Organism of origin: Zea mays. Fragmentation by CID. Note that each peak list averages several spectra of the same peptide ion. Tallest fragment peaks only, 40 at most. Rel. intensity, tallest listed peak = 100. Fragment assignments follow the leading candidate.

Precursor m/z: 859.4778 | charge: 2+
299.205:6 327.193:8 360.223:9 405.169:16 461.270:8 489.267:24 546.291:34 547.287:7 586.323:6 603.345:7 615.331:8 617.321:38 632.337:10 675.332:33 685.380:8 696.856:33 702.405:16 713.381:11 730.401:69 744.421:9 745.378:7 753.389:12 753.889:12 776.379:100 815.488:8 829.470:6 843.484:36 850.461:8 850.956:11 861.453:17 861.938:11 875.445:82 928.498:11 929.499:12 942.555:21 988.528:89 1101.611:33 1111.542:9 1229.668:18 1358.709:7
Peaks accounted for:
- 546.29: y5
- 675.33: y6 +E
- 776.38: y7 +T
- 875.45: y8 +V
- 988.53: y9 +L
- 1101.61: y10 +I
- 615.33: y11 2+ +Q
- 1358.71: y12 +E
- 753.39: y13 2+ +F
- 360.22: b3 +VLF
- 489.27: b4 +E
- 617.32: b5 +Q
- 730.40: b6 +I
- 843.48: b7 +L
- 942.56: b8 +V
- 1229.67: b11 +TEG
- 713.38: b6-NH3
- 461.27: a4
- 702.41: a6
- 815.49: a7
- 850.46: parent-H2O 2+
- 850.96: parent-NH3 2+
- 405.17: FEQ internal
- 547.29: y5 isotope
- 753.89: y13 2+ isotope
Rank 1: VLFEQILVTEGNSLR
P(correct): 0.99
PTMs: none
Elemental formula: C77H128N20O24
Calculated monoisotopic mass: 1716.9410 Da
Matched intensity: 82%
Residues the ladder does not order: V1-L2, N12-R15